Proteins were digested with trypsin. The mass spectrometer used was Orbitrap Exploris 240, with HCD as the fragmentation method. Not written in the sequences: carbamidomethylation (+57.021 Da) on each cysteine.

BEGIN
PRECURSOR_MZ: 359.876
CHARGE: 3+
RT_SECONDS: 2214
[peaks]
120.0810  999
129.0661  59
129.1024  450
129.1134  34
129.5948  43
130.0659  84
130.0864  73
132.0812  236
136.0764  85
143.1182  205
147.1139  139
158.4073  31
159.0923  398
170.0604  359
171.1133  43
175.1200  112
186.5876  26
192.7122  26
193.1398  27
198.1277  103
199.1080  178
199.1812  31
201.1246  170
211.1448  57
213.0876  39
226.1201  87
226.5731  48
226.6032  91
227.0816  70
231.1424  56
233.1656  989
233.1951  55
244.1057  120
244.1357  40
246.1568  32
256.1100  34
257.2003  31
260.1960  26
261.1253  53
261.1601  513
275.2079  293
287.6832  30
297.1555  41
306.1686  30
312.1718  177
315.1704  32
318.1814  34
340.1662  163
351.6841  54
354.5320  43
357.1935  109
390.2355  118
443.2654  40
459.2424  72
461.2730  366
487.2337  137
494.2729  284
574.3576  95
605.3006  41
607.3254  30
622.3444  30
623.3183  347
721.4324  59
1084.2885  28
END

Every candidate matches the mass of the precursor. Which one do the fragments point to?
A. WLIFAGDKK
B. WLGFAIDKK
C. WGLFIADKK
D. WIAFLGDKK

Candidate C, WGLFIADKK. Match counts for b and y ions: 3 for A, 7 for B, 10 for C and 3 for D.

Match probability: 0.99
Peak assignments: 147.11 [y1]; 275.21 [y2]; 390.24 [y3]; 461.27 [y4]; 231.14 [y4++]; 574.36 [y5]; 287.68 [y5++]; 721.43 [y6]; 244.11 [b2]; 357.19 [b3]; 129.10 [y1-H2O]; 130.09 [y1-NH3]; 257.20 [y2-H2O]; 129.59 [y2-NH3++]; 443.27 [y4-H2O]; 318.18 [int GLF]; 120.08 [immonium F]; 159.09 [immonium W]